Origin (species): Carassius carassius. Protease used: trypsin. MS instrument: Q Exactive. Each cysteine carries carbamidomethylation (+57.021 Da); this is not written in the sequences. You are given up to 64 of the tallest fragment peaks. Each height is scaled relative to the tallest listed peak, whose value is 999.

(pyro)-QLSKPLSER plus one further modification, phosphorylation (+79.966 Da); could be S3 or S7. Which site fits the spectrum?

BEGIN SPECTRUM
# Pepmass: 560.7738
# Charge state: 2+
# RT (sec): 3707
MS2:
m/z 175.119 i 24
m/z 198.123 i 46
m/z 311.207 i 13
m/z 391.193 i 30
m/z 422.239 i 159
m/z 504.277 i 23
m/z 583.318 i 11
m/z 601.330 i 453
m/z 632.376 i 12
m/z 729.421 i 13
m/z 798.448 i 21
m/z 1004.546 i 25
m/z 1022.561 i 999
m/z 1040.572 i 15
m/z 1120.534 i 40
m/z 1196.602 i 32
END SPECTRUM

S3 bears the modification, and the peptide is (pyro)-QLS(ph)KPLSER. Evidence: y3 at 391.193, y4 at 504.277 and y5 at 601.330. Fits S3. Does not fit S7.

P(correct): 0.99
Peak assignments:
mz,ion
175.119,y1
391.193,y3
422.239,b4-98
504.277,y4
583.318,y5-18
601.330,y5
632.376,b6-98
729.421,y6
798.448,y7-98
1120.534,p